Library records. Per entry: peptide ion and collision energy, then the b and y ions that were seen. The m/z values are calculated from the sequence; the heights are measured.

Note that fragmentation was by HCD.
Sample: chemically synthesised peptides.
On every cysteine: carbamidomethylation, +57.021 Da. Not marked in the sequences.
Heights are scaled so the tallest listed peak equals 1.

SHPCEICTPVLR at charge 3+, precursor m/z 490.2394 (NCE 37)
175.119/0.40 y1
225.098/0.55 b2
242.666/0.20 y4++
288.203/0.16 y2
306.116/0.04 b5++
387.271/0.16 y3
482.182/0.19 b4
484.324/1.00 y4
585.372/0.25 y5
611.224/0.56 b5
724.308/0.14 b6
745.403/0.30 y6

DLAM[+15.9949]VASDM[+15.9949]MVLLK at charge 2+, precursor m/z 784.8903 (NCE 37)
147.113/0.30 y1
229.118/0.92 b2
260.197/0.23 y2
300.155/1.00 b3
373.281/0.28 y3
447.191/0.38 b4
472.349/0.16 y4
546.259/0.05 b5
750.425/0.12 y6
865.452/0.05 y7
952.484/0.23 y8
1023.521/0.33 y9
1122.590/0.16 y10

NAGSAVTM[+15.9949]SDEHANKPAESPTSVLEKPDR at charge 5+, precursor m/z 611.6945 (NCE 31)
175.119/0.28 y1
186.087/0.91 b2
243.109/0.08 b3
258.150/0.13 y4++
330.141/0.11 b4
379.214/0.13 y6++
387.199/0.37 y3
428.748/0.06 y7++
472.264/0.06 y8++
509.267/0.29 y14+++
515.294/0.24 y4
571.314/0.32 y10++
601.294/0.11 b7
614.830/0.21 y11++
644.336/0.35 y5
659.345/0.15 y18+++
679.352/0.11 y12++
702.359/0.13 y19+++
714.870/0.11 y13++
740.701/0.10 y20+++
757.420/0.29 y6
763.396/0.71 y14++
769.712/0.40 y21+++
818.724/0.33 y22+++
852.406/1.00 y23+++
884.465/0.09 y16++
885.429/0.24 y24+++
943.521/0.12 y8
1141.621/0.22 y10
1228.653/0.10 y11

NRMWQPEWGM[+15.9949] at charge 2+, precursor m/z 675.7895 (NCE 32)
166.053/0.67 y1
223.075/0.47 y2
271.151/0.07 b2
409.154/0.33 y3
588.271/0.21 b4
593.267/0.06 b9++
635.249/0.39 y5
716.330/1.00 b5
942.425/0.68 b7
1128.504/0.23 b8
1185.526/0.14 b9

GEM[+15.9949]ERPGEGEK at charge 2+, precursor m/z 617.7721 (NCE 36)
147.113/1.00 y1
187.071/0.38 b2
333.177/0.69 y3
524.740/0.14 y9++
616.294/0.73 y6
619.250/0.22 b5
772.395/0.21 y7
902.367/0.12 b8
959.389/0.20 b9
1088.431/0.18 b10

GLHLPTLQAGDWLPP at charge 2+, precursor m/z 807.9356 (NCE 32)
116.071/0.06 y1
171.113/0.01 b2
213.123/1.00 y2
308.172/0.05 b3
326.207/0.01 y3
421.256/0.05 b4
430.753/0.01 b8++
466.272/0.01 b9++
518.309/0.01 b5
552.296/0.01 b11++
619.356/0.01 b6
645.336/0.01 b12++
684.335/0.01 y6
732.440/0.02 b7
860.499/0.04 b8
931.536/0.03 b9
988.557/0.01 b10
1103.584/0.08 b11
1289.664/0.13 b12
1402.748/0.28 b13

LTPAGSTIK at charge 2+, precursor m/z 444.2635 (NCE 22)
147.113/0.01 y1
215.139/0.16 b2
260.197/0.01 y2
337.198/1.00 y7++
387.721/0.02 y8++
505.298/0.02 y5
527.282/0.01 b6
576.335/0.02 y6
673.388/0.39 y7
774.436/0.01 y8

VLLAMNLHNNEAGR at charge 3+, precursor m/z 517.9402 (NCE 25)
175.119/0.01 y1
213.160/0.22 b2
232.140/0.01 y2
303.178/0.01 y3
326.244/0.03 b3
397.281/0.01 b4
399.186/0.02 y7++
432.220/0.01 y4
455.728/0.01 y8++
512.750/0.05 y9++
546.263/0.01 y5
578.270/0.14 y10++
613.788/0.39 y11++
660.306/0.04 y6
670.330/1.00 y12++
726.872/0.12 y13++
797.365/0.06 y7
910.449/0.02 y8
1024.492/0.01 y9
1155.532/0.01 y10

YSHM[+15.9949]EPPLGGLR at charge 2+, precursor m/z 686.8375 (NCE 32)
175.119/0.06 y1
251.103/0.01 b2
288.203/0.01 y2
306.695/0.01 y6++
345.224/0.02 y3
355.221/0.04 y7++
388.162/0.23 b3
402.246/0.06 y4
493.260/0.01 y9++
515.330/0.01 y5
535.197/0.08 b4
561.790/0.40 y10++
605.306/0.12 y11++
612.383/0.07 y6
664.240/0.11 b5
709.436/1.00 y7
761.292/0.01 b6
838.478/0.33 y8
971.429/0.01 b8
985.514/0.21 y9
1122.572/0.01 y10

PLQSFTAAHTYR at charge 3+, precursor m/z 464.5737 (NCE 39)
175.119/1.00 y1
211.144/0.20 b2
288.648/0.12 y4++
324.167/0.11 y5++
338.182/0.15 y2
339.203/0.07 b3
359.685/0.04 y6++
410.209/0.07 y7++
426.235/0.05 b4
439.230/0.30 y3
527.259/0.04 y9++
576.289/0.31 y4
647.326/0.30 y5
718.363/0.29 y6
819.411/0.28 y7
966.479/0.14 y8
1053.511/0.16 y9
1054.532/0.09 b10

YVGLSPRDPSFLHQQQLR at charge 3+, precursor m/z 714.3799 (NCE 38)
175.119/0.39 y1
263.139/0.30 b2
288.203/0.08 y2
320.160/0.28 b3
405.222/0.26 y6++
416.262/0.11 y3
461.764/0.02 y7++
535.299/0.03 y8++
544.320/0.41 y4
627.341/0.32 y10++
672.379/0.79 y5
773.430/0.02 b7
809.438/0.77 y6
811.432/0.26 y13++
854.948/0.19 y14++
888.457/0.33 b8
911.490/0.08 y15++
922.522/0.20 y7
940.000/1.00 y16++
989.534/0.28 y17++
1069.590/0.08 y8
1072.542/0.11 b10
1219.611/0.14 b11
1253.675/0.51 y10
1332.695/0.12 b12
1368.702/0.03 y11

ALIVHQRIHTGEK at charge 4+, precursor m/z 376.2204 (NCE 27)
147.113/0.13 y1
185.128/0.15 b2
333.177/0.07 y3
369.200/0.58 y9+++
402.223/0.49 y10+++
439.918/0.77 y11+++
477.612/0.23 y12+++
484.767/0.22 y8++
553.297/1.00 y9++
602.831/0.68 y10++
659.373/0.13 y11++